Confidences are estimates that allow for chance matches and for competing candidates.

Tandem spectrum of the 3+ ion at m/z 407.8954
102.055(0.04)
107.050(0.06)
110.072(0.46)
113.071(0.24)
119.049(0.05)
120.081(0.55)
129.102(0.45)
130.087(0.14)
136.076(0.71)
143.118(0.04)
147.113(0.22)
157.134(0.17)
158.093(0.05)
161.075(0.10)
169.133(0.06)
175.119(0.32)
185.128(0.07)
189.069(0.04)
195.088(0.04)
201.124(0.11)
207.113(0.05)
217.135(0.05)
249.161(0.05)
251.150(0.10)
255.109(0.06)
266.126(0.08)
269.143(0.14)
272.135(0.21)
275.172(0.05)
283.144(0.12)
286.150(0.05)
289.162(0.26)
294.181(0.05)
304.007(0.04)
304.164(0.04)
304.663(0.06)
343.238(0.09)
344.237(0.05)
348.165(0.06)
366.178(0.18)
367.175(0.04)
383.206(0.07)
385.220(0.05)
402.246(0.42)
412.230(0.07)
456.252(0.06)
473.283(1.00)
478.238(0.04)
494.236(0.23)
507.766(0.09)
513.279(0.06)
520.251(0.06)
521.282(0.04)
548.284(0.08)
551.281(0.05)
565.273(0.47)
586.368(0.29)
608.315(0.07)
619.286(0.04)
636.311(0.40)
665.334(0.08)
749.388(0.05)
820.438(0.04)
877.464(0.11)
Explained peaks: 175.119: y1 +R; 289.162: y2 +N; 402.246: y3 +I; 473.283: y4 +A; 586.368: y5 +I; 366.178: b3 +DLH; 494.236: b4 +Q; 565.273: b5 +A; 283.144: b5++; 636.311: b6 +A; 749.388: b7 +I; 820.438: b8 +A; 158.093: y1-NH3; 272.135: y2-NH3; 385.220: y3-NH3; 456.252: y4-NH3; 348.165: b3-H2O; 619.286: b6-NH3; 201.124: a2; 608.315: a6; 157.134: int. AI-CO; 185.128: int. AI; 251.150: int. LH; 266.126: int. HQ; 110.072: immonium H
Putative peptide: DLHQAAIAINR
Confidence: 99%
Lower-ranked matches: n/a
Mods: none
Monoisotopic mass: 1220.6626 Da
Error: +1.5 ppm
Explained intensity: 55%
Protein match: Flagellar hook-basal body complex protein FliE (fliE, A0AAI8MMN5)
Protein positions: 64-74
Order not fixed by the main ion series: D1-H3

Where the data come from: The sample was prepared from Helicobacter cinaedi CCUG 18818 = ATCC BAA-847. The protease here was trypsin. Acquisition was done on Q Exactive HF.